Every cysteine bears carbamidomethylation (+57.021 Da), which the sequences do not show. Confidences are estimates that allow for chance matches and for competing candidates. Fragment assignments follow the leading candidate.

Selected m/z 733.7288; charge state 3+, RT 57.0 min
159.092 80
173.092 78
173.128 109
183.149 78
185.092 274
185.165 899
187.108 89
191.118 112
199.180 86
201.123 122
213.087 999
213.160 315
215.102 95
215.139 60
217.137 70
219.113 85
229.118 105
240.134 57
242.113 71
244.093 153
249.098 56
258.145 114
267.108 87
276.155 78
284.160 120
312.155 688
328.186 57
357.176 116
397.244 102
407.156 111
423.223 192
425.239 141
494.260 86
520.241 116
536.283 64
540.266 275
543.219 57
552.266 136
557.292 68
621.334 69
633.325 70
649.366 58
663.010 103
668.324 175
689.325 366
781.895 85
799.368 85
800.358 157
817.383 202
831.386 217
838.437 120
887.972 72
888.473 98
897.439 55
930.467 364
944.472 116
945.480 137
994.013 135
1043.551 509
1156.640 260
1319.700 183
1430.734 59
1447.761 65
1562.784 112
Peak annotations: 276.155 -> y2 +EK, 423.223 -> y3 +F, 552.266 -> y4 +E, 689.325 -> y5 +H, 817.383 -> y6 +Q, 930.467 -> y7 +L, 1319.700 -> y10 +YIL, 1447.761 -> y11 +Q, 1562.784 -> y12 +D, 781.895 -> y12 2+, 838.437 -> y13 2+ +L, 887.972 -> y14 2+ +V, 945.480 -> y15 2+ +D, 994.013 -> y16 2+ +P, 663.010 -> y16 3+, 213.160 -> b2 +VL, 425.239 -> b4 +PD, 258.145 -> y2-H2O, 799.368 -> y6-H2O, 800.358 -> y6-NH3, 1430.734 -> y11-NH3, 185.165 -> a2, 397.244 -> a4, 185.092 -> PD-CO internal, 187.108 -> DV-CO internal, 201.123 -> LD-CO internal, 213.087 -> PD internal, 215.102 -> DV internal, 229.118 -> LD internal, 244.093 -> DQ internal, 249.098 -> HE-H2O internal, 267.108 -> HE internal, 312.155 -> PDV internal, 328.186 -> DVL internal, 357.176 -> LDQ internal, 407.156 -> DQY internal, 520.241 -> LDQY internal, 540.266 -> PDVLD internal, 543.219 -> HEFE internal, 668.324 -> PDVLDQ internal, 888.473 -> y14 2+ M+1
Call: VLPDVLDQYILLQHEFEK, 99%
Mass error: +1.0 ppm | Share of listed intensity explained: 75% | Backbone bonds with an ion: 13 of 17 | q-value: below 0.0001 | Protein: ATP synthase subunit delta (atpH, B6EHU0) | Precursor neutral mass: 2198.165 Da | Residues whose order the peaks leave open: V1-L2, Y9-L11, E17-K18

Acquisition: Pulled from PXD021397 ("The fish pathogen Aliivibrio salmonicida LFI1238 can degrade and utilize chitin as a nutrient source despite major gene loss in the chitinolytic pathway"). Sample source (organism): Aliivibrio salmonicida LFI1238. Sample conditions: strain: LFI1238; medium: minimal medium with 1% beta-chitin as sole carbon source; time: mid-exponential phase. Protease used: trypsin. Instrument: Q Exactive; fragmentation: HCD.